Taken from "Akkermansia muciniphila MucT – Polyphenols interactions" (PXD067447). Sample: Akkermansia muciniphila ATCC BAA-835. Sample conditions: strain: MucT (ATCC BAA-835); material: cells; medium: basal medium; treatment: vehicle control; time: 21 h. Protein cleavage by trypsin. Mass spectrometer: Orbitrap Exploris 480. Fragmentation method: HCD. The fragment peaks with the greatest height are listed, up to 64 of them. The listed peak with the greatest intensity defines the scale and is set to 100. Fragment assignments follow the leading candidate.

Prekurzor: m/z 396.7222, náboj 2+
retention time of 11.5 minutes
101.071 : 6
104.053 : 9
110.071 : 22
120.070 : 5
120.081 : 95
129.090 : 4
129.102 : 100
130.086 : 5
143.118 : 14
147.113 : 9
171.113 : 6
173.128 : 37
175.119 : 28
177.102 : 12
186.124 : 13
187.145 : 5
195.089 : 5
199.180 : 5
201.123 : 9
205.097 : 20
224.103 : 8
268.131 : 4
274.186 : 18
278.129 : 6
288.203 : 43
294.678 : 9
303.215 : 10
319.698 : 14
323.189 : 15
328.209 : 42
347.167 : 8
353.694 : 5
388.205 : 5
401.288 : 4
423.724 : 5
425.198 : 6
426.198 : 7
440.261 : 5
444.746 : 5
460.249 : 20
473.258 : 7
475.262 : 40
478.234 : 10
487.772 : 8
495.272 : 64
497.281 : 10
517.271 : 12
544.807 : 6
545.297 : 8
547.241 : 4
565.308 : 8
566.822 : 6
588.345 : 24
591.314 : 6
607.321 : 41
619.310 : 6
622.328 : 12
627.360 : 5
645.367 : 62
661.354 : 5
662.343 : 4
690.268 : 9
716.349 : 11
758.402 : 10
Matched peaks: immonium F 120.081, y(1)-H2O 129.102, y(1)-NH3 130.086, y(1) 147.113, a(2) 177.102, b(2) 205.097, y(5)++ 294.678, y(2) 303.215, y(6)++ 323.189, parent-NH3++ 388.205, y(4) 475.262, y(5) 588.345, y(6)-H2O 627.360, y(6) 645.367
Potential peptides:
#1 FGLGDRK (prob. 95%)
PTMs: none
Molecular formula: C35H57N11O10
Precursor error: +1.1 ppm
Bonds covered: 5 of 6
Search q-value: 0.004
Protein match: ErfK/YbiS/YcfS/YnhG family protein (Amuc_1765, B2UMM7)
Protein positions: 71-77
Organism: Akkermansia muciniphila
Residues the ladder does not order: G4-D5